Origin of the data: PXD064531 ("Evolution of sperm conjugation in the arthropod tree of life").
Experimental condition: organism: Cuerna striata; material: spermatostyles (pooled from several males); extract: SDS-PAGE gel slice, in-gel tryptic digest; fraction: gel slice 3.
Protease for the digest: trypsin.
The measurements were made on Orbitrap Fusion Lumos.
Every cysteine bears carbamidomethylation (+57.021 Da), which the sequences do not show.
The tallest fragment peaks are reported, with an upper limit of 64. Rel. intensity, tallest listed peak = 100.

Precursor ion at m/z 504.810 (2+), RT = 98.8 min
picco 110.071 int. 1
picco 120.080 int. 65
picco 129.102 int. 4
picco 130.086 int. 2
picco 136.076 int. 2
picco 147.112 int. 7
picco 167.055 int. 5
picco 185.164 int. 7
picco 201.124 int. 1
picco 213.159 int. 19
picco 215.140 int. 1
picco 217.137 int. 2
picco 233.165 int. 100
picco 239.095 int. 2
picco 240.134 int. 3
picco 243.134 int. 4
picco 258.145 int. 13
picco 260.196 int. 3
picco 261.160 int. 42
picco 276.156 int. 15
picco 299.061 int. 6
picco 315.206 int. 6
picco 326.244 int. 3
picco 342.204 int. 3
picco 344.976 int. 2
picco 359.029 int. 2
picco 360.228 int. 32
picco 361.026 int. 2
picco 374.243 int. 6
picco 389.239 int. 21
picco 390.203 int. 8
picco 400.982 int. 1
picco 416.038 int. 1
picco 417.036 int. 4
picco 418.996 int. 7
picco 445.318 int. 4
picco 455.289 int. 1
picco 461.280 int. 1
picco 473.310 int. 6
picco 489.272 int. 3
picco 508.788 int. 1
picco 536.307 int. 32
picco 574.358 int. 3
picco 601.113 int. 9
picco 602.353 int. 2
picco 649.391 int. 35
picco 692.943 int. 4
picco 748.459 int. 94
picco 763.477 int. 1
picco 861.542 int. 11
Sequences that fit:
1. FIVLFLEK	confident, 99%
Modified residues: none
Monoisotopic mass: 1007.6056 Da
Backbone bonds with an ion: 7 of 7
Source protein: MPN domain-containing protein (g.22232, A0A1B6G315)
Residues: 71-78
Residues whose order the peaks leave open: none
Peak identities:
147.11: y(1)
276.16: y(2)
389.24: y(3)
536.31: y(4)
649.39: y(5)
748.46: y(6)
861.54: y(7)
261.16: b(2)
360.23: b(3)
473.31: b(4)
129.10: y(1)-H2O
130.09: y(1)-NH3
258.15: y(2)-H2O
233.17: a(2)
445.32: a(4)
185.16: internal IV-CO
213.16: internal IV
215.14: internal LE-CO
243.13: internal LE
326.24: internal IVL
374.24: internal LFL
390.20: internal FLE
120.08: F immonium